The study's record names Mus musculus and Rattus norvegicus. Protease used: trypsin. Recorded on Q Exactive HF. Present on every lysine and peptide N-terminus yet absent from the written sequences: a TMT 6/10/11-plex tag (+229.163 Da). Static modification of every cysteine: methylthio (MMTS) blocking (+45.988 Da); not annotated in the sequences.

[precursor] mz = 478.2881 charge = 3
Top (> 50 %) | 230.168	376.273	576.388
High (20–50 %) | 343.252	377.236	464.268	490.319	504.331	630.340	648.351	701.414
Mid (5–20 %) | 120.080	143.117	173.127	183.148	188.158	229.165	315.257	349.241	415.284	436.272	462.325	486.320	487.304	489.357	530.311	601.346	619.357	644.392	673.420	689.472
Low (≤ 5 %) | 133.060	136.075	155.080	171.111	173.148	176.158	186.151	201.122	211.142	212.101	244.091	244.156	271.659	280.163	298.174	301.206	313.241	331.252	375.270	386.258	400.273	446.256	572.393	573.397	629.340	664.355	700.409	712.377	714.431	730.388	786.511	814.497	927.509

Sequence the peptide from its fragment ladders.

The 3+ precursor at m/z 478.2881 corresponds to a neutral mass of 1431.842 Da.

Beginning at water plus a proton (19.018), read the y ions from the C-terminus:
y1 376.273: +357.255 = K(+229.16)
y2 504.331: +128.058 = Q
y3 619.357: +115.026 = D
Spacing between the final y ion and MH+: 813.49 = residues left unassigned

b ions, from the N-terminus, starting at a proton (1.007):
b1 343.252: +342.245 = L/I with the terminal +229.16
b2 490.319: +147.067 = F
b4 644.392: +154.073 = possibly G + P (order not shown)
b5 701.414: +57.022 = G
b6 814.497: +113.083 = L/I
How far from the last b ion to MH+ minus water? 600.34 = residues left unassigned

Combined: LF[154.073 Da]GLDQK. These steps give only the mass of each gap. Any L could be I.

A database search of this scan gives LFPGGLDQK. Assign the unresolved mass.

154.073 Da is PG, whose residues add up to 154.074.
Peptide mass: 1431.849 Da (calculated).

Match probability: 0.99
Peak identities: 376.273: y1, 504.331: y2, 619.357: y3, 343.252: b1, 490.319: b2, 644.392: b4, 701.414: b5, 814.497: b6, 486.320: y2-H2O, 487.304: y2-NH3, 244.156: y2-NH3++, 601.346: y3-H2O, 714.431: y4-H2O, 315.257: a1, 462.325: a2, 673.420: a5, 212.101: internal PGG, 120.080: imm. F, 230.168: intact tag